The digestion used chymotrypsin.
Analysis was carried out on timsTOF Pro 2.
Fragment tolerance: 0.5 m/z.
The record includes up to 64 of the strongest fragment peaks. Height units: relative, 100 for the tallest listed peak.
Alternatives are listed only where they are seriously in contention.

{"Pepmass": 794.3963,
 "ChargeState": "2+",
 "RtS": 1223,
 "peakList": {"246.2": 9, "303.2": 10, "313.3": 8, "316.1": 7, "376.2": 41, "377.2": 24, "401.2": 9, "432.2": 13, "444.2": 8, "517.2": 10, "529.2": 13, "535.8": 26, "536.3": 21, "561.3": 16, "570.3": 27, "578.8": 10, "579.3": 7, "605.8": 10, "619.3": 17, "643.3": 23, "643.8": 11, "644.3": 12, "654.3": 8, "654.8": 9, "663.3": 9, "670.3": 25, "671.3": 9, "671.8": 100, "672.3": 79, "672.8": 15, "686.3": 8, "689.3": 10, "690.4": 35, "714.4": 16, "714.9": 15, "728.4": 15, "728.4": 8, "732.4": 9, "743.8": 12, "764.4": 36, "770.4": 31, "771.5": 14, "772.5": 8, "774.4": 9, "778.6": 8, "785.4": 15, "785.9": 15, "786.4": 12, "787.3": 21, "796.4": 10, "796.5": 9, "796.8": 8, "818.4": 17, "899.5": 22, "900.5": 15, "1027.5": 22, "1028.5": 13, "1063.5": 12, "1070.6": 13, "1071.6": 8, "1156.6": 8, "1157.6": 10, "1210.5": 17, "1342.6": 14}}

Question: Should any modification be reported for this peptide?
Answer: No reportable modification.

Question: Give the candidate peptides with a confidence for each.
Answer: KAIEQSIEQEEGLN
ID confidence: 99%
Other candidates: nothing close

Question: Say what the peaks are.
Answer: y2 246.2, y3 303.2, b3 313.3, y4 432.2, y5 561.3, b5 570.3, b10^2 578.8, b11^2 643.3, b12^2 671.8, y6 689.3, b13^2 728.4, b7 770.4, b7+i 771.5, parent-H2O^2 785.4, y7 818.4, b8 899.5, b8+i 900.5, b9 1027.5, b9+i 1028.5, b10 1156.6, b12 1342.6